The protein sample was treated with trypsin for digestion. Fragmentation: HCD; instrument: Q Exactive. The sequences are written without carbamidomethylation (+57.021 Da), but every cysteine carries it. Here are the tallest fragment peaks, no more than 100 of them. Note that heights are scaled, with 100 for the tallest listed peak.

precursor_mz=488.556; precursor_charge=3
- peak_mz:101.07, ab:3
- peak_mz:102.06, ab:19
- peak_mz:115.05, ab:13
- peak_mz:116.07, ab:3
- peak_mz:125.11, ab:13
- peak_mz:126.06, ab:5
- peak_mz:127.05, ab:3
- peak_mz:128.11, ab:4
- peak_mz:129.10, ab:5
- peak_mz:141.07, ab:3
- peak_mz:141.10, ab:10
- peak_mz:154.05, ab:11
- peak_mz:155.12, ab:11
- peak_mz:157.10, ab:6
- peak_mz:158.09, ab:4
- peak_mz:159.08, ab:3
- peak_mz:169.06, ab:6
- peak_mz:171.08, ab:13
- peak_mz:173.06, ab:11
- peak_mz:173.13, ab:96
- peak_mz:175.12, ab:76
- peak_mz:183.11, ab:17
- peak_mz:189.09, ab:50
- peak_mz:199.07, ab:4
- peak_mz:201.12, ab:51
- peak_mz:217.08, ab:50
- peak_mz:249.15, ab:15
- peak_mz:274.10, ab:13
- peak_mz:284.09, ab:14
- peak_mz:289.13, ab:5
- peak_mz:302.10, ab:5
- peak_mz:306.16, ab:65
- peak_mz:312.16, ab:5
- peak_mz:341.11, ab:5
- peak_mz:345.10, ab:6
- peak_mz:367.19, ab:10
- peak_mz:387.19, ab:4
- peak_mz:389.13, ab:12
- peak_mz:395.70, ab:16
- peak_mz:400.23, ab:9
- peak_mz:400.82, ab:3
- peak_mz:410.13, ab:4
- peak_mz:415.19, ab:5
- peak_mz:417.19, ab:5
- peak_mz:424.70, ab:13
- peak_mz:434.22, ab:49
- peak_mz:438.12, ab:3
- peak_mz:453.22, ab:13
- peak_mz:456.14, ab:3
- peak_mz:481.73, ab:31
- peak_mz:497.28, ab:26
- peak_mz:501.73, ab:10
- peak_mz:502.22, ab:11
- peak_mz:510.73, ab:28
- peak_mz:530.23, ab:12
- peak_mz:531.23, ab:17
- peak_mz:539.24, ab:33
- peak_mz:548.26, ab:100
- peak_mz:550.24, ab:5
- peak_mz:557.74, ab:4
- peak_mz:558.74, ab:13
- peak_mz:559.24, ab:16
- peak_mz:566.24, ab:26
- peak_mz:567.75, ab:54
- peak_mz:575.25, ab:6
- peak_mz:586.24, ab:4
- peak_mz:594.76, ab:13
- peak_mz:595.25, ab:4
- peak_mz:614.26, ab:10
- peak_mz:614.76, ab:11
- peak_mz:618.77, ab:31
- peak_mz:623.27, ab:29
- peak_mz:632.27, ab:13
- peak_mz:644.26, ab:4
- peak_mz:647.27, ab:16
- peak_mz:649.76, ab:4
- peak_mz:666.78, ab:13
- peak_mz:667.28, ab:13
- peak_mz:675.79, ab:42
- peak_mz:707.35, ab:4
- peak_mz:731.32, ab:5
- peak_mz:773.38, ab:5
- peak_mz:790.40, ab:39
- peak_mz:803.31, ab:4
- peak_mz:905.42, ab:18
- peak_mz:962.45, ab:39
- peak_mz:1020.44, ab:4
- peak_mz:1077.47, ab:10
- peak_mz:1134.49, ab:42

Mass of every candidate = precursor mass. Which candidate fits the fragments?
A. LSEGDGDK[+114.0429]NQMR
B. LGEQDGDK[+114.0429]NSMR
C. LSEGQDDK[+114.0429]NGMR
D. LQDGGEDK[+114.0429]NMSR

A

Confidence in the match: 0.99
Fragment ions:
imm(Q) 101.07
imm(E) 102.06
y_1-NH3+ 158.09
internal-GD 173.06
a_2+ 173.13
y_1+ 175.12
b_2-H2O+ 183.11
internal-SE-CO 189.09
internal-SE-H2O 199.07
b_2+ 201.12
internal-SE 217.08
internal-SEG 274.10
internal-EGD-H2O 284.09
y_2-NH3+ 289.13
internal-EGD 302.10
y_2+ 306.16
b_3-H2O+ 312.16
internal-GDGD 345.10
b_4+ 387.19
internal-SEGD 389.13
y_5++ 395.70
internal-GDK[+114.0429] 415.19
y_3-NH3+ 417.19
y_3+ 434.22
y_6++ 453.22
y_7++ 481.73
y_8-H2O++ 530.23
y_4-NH3+ 531.23
y_8++ 539.24
y_4+ 548.26
y_9-H2O++ 558.74
y_9-H2O++ isotope 559.24
y_9++ 567.75
y_10-H2O++ 623.27
y_10++ 632.27
y_11-H2O++ 666.78
y_11-NH3++ 667.28
y_11++ 675.79
y_5-NH3+ 773.38
y_5+ 790.40
y_6+ 905.42
y_7+ 962.45
y_8+ 1077.47
y_9+ 1134.49